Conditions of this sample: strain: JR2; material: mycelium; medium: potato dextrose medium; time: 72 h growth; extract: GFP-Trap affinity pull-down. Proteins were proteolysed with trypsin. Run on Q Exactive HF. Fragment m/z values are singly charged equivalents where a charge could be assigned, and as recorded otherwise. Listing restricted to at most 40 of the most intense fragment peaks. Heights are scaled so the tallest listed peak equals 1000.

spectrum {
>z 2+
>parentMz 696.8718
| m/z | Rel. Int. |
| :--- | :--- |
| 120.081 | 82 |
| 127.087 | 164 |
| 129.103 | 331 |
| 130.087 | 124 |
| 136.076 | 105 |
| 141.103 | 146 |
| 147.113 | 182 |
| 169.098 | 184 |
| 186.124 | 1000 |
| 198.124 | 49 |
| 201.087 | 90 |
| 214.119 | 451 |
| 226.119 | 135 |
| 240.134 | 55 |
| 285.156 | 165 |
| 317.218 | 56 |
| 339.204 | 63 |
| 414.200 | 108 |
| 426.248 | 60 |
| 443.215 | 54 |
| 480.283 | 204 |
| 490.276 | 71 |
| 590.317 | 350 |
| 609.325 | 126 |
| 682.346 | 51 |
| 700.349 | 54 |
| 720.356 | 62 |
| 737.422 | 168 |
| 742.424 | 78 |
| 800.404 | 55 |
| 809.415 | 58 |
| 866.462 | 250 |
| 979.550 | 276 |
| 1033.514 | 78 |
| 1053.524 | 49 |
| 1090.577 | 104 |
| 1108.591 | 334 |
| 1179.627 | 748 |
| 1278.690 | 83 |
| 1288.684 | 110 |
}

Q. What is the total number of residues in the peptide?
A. Residues: 12.

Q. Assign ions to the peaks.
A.
| m/z | ion |
|---|---|
| 129.10 | y1-H2O |
| 130.09 | y1-NH3 |
| 136.08 | Imm-Y |
| 147.11 | y1 |
| 186.12 | a2 |
| 201.09 | AE internal |
| 214.12 | b2 |
| 285.16 | b3 |
| 317.22 | y3 |
| 414.20 | b4 |
| 443.22 | AELE internal |
| 480.28 | y4 |
| 490.28 | y8 2+ |
| 590.32 | y10 2+ |
| 609.33 | y5 |
| 737.42 | y6 |
| 866.46 | y7 |
| 979.55 | y8 |
| 1090.58 | y9-H2O |
| 1108.59 | y9 |
| 1179.63 | y10 |
| 1278.69 | y11 |

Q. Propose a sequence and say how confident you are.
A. NVAELEKEYGIK
Certainty: 0.99

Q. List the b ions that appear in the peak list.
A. b2, b3 and b4.

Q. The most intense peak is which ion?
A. m/z 186.124 corresponds to a2, i.e. the first 2 residues (NV), charge 1+, minus CO.

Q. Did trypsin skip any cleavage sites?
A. missed=1; after K7.